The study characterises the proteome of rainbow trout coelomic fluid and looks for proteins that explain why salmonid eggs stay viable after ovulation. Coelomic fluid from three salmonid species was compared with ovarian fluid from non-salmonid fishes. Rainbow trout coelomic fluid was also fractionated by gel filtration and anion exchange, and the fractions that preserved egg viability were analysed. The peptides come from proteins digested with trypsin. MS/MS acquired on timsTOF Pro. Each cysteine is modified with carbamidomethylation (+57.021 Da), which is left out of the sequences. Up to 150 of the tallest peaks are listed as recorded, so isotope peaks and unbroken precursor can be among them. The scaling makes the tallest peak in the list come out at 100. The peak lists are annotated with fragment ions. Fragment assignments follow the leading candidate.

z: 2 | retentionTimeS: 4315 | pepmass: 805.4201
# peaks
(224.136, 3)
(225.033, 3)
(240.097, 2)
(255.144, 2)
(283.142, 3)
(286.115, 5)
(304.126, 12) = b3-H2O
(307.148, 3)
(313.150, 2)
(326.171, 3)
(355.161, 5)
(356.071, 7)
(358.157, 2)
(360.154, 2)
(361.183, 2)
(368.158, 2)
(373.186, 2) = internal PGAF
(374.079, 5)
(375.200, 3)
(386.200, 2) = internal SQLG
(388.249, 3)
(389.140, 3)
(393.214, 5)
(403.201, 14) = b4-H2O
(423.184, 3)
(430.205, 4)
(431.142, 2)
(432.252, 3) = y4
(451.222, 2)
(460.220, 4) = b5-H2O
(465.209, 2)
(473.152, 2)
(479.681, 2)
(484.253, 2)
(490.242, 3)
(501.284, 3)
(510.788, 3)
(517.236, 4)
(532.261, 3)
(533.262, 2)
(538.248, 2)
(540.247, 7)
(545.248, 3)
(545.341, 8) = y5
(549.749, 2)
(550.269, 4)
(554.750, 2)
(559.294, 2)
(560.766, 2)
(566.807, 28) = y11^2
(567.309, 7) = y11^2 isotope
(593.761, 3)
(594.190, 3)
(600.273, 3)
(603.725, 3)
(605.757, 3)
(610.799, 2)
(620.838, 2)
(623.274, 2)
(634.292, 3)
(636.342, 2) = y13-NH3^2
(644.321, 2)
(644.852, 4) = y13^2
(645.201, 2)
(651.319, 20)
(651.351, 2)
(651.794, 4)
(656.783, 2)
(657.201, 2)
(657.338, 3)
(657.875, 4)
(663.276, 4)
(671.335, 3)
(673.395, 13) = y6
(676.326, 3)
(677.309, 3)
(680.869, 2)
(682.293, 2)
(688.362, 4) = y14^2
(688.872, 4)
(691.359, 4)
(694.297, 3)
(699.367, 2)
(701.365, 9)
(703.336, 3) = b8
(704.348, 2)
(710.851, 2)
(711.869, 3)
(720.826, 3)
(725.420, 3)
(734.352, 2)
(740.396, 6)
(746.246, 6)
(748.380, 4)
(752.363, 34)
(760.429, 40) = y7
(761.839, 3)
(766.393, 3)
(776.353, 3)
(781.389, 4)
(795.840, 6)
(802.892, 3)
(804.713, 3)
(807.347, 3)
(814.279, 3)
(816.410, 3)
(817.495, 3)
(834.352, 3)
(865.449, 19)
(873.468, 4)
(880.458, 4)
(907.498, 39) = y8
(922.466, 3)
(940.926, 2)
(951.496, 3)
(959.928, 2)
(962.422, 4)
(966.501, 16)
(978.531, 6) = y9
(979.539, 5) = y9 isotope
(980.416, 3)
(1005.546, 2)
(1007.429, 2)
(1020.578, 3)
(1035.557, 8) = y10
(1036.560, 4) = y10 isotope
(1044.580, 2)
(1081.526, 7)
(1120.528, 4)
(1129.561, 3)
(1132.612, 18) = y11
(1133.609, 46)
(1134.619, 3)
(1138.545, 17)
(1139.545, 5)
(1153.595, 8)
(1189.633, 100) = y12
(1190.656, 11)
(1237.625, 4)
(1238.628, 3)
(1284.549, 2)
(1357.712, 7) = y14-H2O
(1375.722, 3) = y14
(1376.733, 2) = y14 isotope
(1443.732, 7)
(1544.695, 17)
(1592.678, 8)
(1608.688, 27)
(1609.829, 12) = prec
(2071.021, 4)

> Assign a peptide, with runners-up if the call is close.
FSSVGPGAFSQLGSLR - 99%